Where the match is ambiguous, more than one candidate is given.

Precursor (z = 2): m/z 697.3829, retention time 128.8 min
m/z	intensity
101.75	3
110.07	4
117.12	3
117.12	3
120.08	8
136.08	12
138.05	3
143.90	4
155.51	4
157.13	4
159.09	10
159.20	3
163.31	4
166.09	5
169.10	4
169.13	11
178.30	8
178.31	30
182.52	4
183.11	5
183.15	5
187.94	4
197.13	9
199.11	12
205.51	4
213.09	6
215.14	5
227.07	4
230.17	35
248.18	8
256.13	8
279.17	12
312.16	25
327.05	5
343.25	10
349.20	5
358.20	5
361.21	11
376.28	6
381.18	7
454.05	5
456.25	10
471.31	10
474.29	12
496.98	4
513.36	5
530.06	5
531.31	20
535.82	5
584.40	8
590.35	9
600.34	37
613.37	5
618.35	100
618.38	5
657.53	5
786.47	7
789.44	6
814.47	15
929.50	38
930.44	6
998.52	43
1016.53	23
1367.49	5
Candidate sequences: {"(+229.16)-MLGSPVDSVLF": "99%"}
Modifications: a TMT 6/10/11-plex tag on the N-terminus
Calculated mass: 1392.7526 Da
Explained intensity: 59%
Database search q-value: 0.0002
Source protein: Catenin beta-1 (Ctnnb1, Q02248)
Position in protein: 243-253
Protein's organism: Mus musculus
Order not fixed by the main ion series: P5-V6
Ions assigned: y1 at 166.09, y2 at 279.17, b1 at 361.21, b2 at 474.29, b3 at 531.31, b4 at 618.35, b6 at 814.47, b7 at 929.50, b8 at 1016.53, b4-H2O at 600.34, b8-H2O at 998.52, a4 at 590.35, a6 at 786.47, int. PV-CO at 169.13, int. PV at 197.13, int. PVD at 312.16, F immonium at 120.08, tag ion at 230.17

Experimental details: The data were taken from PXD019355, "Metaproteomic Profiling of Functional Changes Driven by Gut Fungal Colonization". The origin of the sample is Mus musculus. Experimental condition: material: jejunal tissue. The digestion used trypsin. MS/MS on Orbitrap Fusion Lumos, fragmentation by HCD.